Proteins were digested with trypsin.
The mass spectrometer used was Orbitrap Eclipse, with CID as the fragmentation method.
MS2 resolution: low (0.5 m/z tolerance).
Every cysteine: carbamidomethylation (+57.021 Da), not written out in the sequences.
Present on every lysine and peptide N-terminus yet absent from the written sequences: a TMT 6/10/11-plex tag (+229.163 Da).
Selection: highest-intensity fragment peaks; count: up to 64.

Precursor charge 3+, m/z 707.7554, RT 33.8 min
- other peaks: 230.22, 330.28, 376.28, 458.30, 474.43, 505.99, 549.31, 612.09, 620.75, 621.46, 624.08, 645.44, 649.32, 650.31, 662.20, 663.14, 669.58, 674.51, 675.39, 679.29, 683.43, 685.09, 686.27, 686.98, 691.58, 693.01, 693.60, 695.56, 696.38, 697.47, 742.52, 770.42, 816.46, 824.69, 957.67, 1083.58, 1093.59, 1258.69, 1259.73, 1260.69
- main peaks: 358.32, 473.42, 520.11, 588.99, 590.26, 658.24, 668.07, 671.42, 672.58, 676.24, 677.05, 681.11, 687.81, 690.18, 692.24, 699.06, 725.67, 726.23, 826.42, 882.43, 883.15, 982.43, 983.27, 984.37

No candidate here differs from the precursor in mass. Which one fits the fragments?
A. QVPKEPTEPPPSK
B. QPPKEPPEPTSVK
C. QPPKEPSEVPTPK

Option: C; peptide: QPPKEPSEVPTPK. Totals of matched b and y ions: 5 for A, 7 for B and 12 for C.

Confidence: 98%
What each peak is: 376.28 y1 +K, 473.42 y2 +P, 671.42 y4 +PT, 770.42 y5 +V, 1083.58 y8 +PSE, 882.43 y12 2+, 588.99 y12 3+, 358.32 b1 +Q, 520.11 b5 2+, 612.09 b7 2+ +PS, 676.24 b8 2+ +E, 726.23 b9 2+ +V, 330.28 a1, 474.43 y2 M+1, 672.58 y4 M+1